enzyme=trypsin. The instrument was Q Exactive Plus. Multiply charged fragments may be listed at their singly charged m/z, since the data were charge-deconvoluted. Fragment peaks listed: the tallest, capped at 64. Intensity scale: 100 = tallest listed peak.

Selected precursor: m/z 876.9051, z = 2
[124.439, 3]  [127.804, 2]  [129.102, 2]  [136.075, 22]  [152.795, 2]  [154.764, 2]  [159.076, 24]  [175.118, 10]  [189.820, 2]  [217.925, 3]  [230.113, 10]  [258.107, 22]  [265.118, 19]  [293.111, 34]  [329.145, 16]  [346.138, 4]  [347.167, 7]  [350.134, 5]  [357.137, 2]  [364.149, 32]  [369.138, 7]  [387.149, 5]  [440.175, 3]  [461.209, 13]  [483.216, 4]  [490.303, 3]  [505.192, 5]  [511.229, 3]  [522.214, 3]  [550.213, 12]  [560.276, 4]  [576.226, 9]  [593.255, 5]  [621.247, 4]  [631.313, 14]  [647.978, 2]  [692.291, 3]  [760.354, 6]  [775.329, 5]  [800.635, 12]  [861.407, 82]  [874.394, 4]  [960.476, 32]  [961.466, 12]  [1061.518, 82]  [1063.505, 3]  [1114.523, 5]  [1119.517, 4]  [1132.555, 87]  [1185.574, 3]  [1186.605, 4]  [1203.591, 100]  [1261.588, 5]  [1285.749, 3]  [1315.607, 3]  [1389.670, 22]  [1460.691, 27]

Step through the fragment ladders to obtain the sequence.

A neutral mass of 1751.796 Da follows from the precursor at m/z 876.9051 with charge 2+.

y series | from C-terminus | start H2O + H+ (19.018):
y1 175.118: +156.100 = R
y3 347.167: +172.049 = a gap, perhaps D + G
y4 461.209: +114.042 = N
y5 560.276: +99.067 = V
y6 631.313: +71.037 = A
y7 760.354: +129.041 = E
y8 861.407: +101.053 = T
y9 960.476: +99.069 = V
y10 1061.518: +101.042 = T
y11 1132.555: +71.037 = A
y12 1203.591: +71.036 = A
y14 1460.691: +257.100 = a gap, perhaps A + W, or C(+57.02) + P, or E + Q
From the end of the y ladder to the whole peptide (MH+): 292.11 = a gap, perhaps E + Y

From a start of one proton (1.007), the b ions read from the N-terminal end:
b2 293.111: +292.104 = a gap, perhaps E + Y
b3 364.149: +71.038 = A
b4 550.213: +186.064 = E(+57.02)
b5 621.247: +71.034 = A
b6 692.291: +71.044 = A

From these steps alone: {292.104}AE(cam)AATVTEAVN{172.049}R.

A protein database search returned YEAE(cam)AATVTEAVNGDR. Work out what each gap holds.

The gap of 292.104 is YE, calculated 292.106.
The gap of 172.049 is GD, calculated 172.048.
Its calculated mass is 1751.796 Da, and the precursor gives 1751.796.

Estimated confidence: 0.90
Peaks accounted for:
y12: 1203.591
y11: 1132.555
y8: 861.407
y10: 1061.518
b2: 293.111
b3: 364.149
y9: 960.476
y14: 1460.691
AE(cam) internal: 258.107
immonium Y: 136.075
a2: 265.118
AE(cam)A internal: 329.145
y6: 631.313
y4: 461.209
b4: 550.213
y1: 175.118
AE(cam)-CO internal: 230.113
EAE(cam)-H2O internal: 369.138
y3: 347.167
y7: 760.354
EAE(cam) internal: 387.149
b7-H2O: 775.329
a5: 593.255
b8-H2O: 874.394
b5: 621.247
b3-H2O: 346.138
y5: 560.276
y12-H2O: 1185.574
b6: 692.291
a4: 522.214